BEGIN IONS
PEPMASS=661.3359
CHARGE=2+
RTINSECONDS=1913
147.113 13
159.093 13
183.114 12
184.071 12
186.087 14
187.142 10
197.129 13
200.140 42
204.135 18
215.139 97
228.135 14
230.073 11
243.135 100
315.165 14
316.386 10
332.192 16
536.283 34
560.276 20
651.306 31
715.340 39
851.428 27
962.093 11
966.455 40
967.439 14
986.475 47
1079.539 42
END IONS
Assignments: 147.113 (y1), 186.087 (int QG), 204.135 (y2), 215.139 (a2), 243.135 (b2), 315.165 (y3-NH3), 332.192 (y3), 536.283 (y5), 651.306 (y6), 851.428 (y8), 966.455 (y9), 1079.539 (y10)
Likeliest peptide: IEIDSIDGFQGK, probability 99%
PTMs: none
Molecular formula: C58H92N14O21
Theoretical neutral mass: 1320.6561 Da
Backbone bonds with an ion: 8 of 11
Order taken from the database: I1-E2, S5-I6, G8-F9

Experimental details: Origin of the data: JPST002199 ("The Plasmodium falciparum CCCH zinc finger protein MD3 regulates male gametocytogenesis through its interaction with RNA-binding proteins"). The sample: organism: Plasmodium falciparum. Protease for the digest: trypsin. The peptide ions were fragmented by HCD.